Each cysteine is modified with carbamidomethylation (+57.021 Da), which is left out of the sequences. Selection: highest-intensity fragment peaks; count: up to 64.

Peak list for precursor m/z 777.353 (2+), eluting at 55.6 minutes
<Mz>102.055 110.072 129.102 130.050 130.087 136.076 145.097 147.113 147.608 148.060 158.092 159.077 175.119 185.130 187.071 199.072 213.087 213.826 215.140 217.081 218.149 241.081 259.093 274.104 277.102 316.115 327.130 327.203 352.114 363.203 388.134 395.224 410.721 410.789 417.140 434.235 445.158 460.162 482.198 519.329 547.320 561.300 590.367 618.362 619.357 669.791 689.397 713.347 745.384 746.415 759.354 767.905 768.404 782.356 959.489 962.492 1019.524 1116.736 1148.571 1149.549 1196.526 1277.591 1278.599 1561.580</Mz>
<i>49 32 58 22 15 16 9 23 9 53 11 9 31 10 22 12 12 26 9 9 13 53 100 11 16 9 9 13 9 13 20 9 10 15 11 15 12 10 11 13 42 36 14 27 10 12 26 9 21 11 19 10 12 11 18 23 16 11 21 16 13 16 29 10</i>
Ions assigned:
y1 +E: 148.060
y2 +E: 277.102
b3 +KYA: 363.203
b4 +A: 434.235
b5 +L: 547.320
b6 +A: 618.362
b7 +A: 689.397
b8 +G: 746.415
b10 +SE: 962.492
b11 +G: 1019.524
b12 +E: 1148.571
b13 +E: 1277.591
y1-H2O: 130.050
y2-H2O: 259.093
y3-H2O: 388.134
a5: 519.329
a6: 590.367
internal GSE: 274.104
internal EGE: 316.115
internal AALA: 327.203
internal EGEE: 445.158
immonium E: 102.055
immonium Y: 136.076
ID: KYAALAAGSEGEEEE
Confidence in the match: 0.99
Mods: none | Matched intensity: 45% | From protein: Complex III subunit 9 (DPMN_011495, A0A9D4N0P1) | Neutral mass: 1552.691 Da

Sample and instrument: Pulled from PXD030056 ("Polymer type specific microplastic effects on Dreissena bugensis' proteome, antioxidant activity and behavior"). The sample originates from Dreissena rostriformis bugensis. Experimental condition: material: digestive gland. The protease here was trypsin. Spectra from Q Exactive HF-X.